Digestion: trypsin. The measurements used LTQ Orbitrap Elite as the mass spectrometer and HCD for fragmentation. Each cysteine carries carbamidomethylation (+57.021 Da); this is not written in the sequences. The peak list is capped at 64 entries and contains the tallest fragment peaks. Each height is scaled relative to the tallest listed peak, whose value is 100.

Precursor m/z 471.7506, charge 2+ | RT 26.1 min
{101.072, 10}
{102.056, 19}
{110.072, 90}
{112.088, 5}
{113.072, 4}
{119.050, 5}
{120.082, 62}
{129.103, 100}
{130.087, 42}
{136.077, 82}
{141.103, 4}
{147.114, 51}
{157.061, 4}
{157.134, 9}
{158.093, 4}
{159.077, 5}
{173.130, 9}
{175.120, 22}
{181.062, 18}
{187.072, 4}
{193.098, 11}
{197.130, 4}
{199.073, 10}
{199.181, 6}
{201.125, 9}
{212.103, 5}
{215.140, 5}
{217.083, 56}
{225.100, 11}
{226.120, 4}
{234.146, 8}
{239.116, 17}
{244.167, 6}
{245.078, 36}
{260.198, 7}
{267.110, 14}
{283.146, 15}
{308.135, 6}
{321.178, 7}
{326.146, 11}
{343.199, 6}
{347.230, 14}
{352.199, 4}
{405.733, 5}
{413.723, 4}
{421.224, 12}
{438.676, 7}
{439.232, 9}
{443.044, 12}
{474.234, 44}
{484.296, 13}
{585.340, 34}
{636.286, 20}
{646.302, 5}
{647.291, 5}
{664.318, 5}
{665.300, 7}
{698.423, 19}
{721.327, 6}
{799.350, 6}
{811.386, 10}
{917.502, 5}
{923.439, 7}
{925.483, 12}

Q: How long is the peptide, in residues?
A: Peptide length = 8 residues.

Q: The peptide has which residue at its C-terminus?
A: Lysine (K).

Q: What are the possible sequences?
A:
- DEITHSIK 99%

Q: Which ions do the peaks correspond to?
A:
102.056 immonium E
110.072 immonium H
129.103 y1-H2O+
130.087 y1-NH3+
147.114 y1+
217.083 a2+
245.078 b2+
260.198 y2+
308.135 internal THS-H2O
326.146 internal THS
347.230 y3+
352.199 internal ITH
439.232 internal ITHS
585.340 y5+
698.423 y6+

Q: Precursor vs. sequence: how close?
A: Calculated m/z: 471.7482; error: +5.1 ppm.

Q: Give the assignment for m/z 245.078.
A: The ion observed at m/z 245.078 is b2+. It represents the first 2 residues (DE), charge 1+.